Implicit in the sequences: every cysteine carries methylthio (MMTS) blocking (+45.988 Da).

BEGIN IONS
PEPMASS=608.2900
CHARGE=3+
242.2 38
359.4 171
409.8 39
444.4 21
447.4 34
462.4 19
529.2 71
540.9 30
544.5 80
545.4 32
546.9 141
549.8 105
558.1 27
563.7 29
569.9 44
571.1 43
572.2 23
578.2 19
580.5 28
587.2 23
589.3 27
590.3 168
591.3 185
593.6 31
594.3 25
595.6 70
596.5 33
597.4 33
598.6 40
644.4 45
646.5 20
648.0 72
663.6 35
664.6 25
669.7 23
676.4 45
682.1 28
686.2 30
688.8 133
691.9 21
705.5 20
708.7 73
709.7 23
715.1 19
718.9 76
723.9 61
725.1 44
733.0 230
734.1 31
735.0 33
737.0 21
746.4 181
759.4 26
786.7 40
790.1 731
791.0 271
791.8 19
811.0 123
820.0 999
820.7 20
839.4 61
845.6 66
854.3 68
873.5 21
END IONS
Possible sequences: {"ALFDYDPNKDDGLPSR": 0.99}
Mods: none | Chemical formula: C80H119N21O28 | Monoisotopic mass: 1821.8533 Da | Error: -2.8 ppm | Intensity explained: 44% | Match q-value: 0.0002 | Taxon: Bemisia tabaci | Observed mass: 1821.848 Da
Peak identities: y3 (359.4), b4 (447.4), y14³⁺ (546.9), y10²⁺ (549.8), b10²⁺ (590.3), y6 (644.4), y12²⁺ (688.8), b13²⁺ (733.0), y13²⁺ (746.4), y7 (759.4), y14-H2O²⁺ (811.0), y14²⁺ (820.0)

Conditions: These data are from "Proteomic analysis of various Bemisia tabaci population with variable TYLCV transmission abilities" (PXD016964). The sample was obtained from Bemisia tabaci. Experimental condition: material: whole adult insects; medium: cotton seedlings. The peptides come from proteins digested with trypsin. Run on LTQ Orbitrap Velos. Fragment m/z values are accurate only to about 0.5.